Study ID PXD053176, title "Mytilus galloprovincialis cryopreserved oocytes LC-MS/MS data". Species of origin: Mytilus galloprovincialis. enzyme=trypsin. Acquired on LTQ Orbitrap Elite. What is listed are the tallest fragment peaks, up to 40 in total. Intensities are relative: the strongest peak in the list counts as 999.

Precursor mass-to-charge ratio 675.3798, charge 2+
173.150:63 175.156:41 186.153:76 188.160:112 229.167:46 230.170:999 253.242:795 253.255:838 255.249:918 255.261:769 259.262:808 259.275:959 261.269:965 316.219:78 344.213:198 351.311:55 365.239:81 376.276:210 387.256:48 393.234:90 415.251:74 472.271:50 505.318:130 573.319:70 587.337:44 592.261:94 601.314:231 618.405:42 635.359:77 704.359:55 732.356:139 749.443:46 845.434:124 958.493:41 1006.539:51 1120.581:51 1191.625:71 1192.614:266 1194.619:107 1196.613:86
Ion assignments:
376.276	y1
505.318	y2
618.405	y3
749.443	y4
1006.539	y7
344.213	b1
415.251	b2
472.271	b3
601.314	b4
732.356	b5
845.434	b6
316.219	a1
387.256	a2
573.319	a4
704.359	a5
230.170	tag ion
First choice: [TMT6plex]-NAGEMIEK[TMT6plex]
Match confidence: good, 90%
PTMs: a TMT 6/10/11-plex tag on the N-terminus and a TMT 6/10/11-plex tag on K8
Calculated monoisotopic mass: 1348.7426 Da
Share of listed intensity explained: 25%
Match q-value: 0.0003
Source protein: ATP synthase subunit gamma (MGAL_10B036546, A0A8B6GU32)
Protein positions: 255-262
Taxon: Mytilus galloprovincialis
Residues whose order the peaks leave open: none